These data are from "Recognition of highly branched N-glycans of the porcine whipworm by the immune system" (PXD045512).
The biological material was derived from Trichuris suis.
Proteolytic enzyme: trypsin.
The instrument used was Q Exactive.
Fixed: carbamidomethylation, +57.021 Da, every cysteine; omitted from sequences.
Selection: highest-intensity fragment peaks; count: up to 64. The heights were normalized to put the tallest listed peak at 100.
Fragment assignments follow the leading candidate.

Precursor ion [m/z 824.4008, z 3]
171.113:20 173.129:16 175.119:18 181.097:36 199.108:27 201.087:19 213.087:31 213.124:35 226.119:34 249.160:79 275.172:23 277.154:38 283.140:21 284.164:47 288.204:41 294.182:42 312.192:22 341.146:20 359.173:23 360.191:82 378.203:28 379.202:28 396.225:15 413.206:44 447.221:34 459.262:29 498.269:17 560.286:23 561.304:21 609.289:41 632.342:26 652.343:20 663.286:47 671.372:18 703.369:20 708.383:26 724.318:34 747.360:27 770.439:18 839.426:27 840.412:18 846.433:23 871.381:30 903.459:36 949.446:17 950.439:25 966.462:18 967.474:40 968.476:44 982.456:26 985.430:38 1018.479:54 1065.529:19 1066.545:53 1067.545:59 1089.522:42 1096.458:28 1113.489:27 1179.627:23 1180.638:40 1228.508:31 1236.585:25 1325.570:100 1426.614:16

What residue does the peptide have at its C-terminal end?
K (lysine).

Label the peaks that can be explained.
181.097 (y3-H2O++) | 249.160 (a2) | 277.154 (b2) | 294.182 (internal-PTI-H2O) | 312.192 (internal-PTI) | 341.146 (internal-PDQ) | 359.173 (internal-WAT) | 360.191 (b3-H2O) | 378.203 (b3) | 379.202 (y3) | 459.262 (b4-H2O) | 498.269 (internal-PTIW) | 609.289 (y5) | 663.286 (y11++) | 724.318 (y6) | 770.439 (b7-H2O) | 871.381 (y7) | 949.446 (y16++) | 985.430 (y8) | 1089.522 (y19-NH3++) | 1096.458 (y9-NH3) | 1113.489 (y9) | 1228.508 (y10) | 1325.570 (y11) | 1426.614 (y12)

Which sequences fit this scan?
* YLTVPTIWATPDQNFDTETMK 99%

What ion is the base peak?
For m/z 1325.570, the assignment is y11: the last 11 residues (PDQNFDTETMK), charge 1+.

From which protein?
SCP domain-containing protein (M513_12787, A0A085NHY1), residues 103 to 123.